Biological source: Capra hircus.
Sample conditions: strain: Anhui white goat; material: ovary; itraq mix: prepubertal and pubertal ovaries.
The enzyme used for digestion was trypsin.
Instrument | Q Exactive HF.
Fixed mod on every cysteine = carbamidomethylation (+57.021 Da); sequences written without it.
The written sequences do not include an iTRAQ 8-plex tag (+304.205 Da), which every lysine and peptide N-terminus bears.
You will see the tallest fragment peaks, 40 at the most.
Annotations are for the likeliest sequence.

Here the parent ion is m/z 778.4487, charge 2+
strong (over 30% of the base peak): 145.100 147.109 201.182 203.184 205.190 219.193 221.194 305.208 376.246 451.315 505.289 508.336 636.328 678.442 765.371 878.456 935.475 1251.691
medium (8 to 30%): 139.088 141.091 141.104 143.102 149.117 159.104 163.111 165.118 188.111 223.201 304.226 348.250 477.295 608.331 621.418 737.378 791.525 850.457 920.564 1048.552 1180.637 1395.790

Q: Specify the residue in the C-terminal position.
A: K, that is, lysine.

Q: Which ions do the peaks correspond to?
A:
m/z 451.315: y1
m/z 508.336: y2
m/z 621.418: y3
m/z 678.442: y4
m/z 791.525: y5
m/z 920.564: y6
m/z 1180.637: y8
m/z 376.246: b1
m/z 505.289: b2
m/z 636.328: b3
m/z 765.371: b4
m/z 878.456: b5
m/z 935.475: b6
m/z 1048.552: b7
m/z 348.250: a1
m/z 477.295: a2
m/z 608.331: a3
m/z 737.378: a4
m/z 850.457: a5
m/z 305.208: tag ion

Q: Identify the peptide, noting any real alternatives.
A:
1. AEMELGLGK (confidence 0.99)

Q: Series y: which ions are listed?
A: y1, y2, y3, y4, y5, y6 and y8.

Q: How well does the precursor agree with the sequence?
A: The computed m/z is 778.4523; the error is therefore -4.7 ppm.